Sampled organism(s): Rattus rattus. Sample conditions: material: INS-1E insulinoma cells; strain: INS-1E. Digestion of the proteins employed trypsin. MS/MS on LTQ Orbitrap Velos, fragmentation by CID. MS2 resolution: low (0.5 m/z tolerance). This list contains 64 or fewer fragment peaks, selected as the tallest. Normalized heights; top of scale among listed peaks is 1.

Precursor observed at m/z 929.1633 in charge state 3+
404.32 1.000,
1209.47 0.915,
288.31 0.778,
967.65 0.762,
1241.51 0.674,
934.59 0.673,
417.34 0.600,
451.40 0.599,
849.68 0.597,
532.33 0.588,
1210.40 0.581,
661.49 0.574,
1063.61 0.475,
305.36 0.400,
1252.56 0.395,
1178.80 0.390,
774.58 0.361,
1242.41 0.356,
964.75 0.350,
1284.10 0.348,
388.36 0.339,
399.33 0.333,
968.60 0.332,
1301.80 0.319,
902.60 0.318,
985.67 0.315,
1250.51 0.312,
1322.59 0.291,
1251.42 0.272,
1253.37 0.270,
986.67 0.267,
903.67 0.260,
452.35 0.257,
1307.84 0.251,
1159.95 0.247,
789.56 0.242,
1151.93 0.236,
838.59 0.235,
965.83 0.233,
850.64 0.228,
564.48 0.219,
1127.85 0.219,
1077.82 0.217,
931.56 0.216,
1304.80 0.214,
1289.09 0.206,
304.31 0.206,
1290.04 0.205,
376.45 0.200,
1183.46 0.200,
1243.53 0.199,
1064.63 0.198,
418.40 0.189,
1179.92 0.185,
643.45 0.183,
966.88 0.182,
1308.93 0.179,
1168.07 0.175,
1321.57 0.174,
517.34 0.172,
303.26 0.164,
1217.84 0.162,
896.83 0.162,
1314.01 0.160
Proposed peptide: [iTRAQ8plex]-M[Oxidation]ESGIEPSVDLETLDERIK[iTRAQ8plex] - very high, 99%
Mods: an iTRAQ 8-plex tag on the N-terminus, oxidation on M1 and an iTRAQ 8-plex tag on K19
Monoisotopic mass: 2784.4676 Da
Error: +0.2 ppm
Source protein: BWK-1 (Gid8, A0A8I6AEK9)
Position in protein: 51-69
Measured neutral mass: 2784.468 Da
Order not shown by the fragments: M1-I5, P7-L11, E16-R17
Labelled peaks: 451.40 [y1] | 564.48 [y2] | 849.68 [y4] | 964.75 [y5] | 1077.82 [y6] | 1178.80 [y7] | 1307.84 [y8] | 838.59 [b5] | 967.65 [b6] | 902.60 [b14-H2O 2+] | 1168.07 [y18 2+ or b18 2+] | 850.64 [y4 isotope] | 965.83 [y5 isotope] | 968.60 [b6 isotope] | 1179.92 [y7 isotope] | 1308.93 [y8 isotope]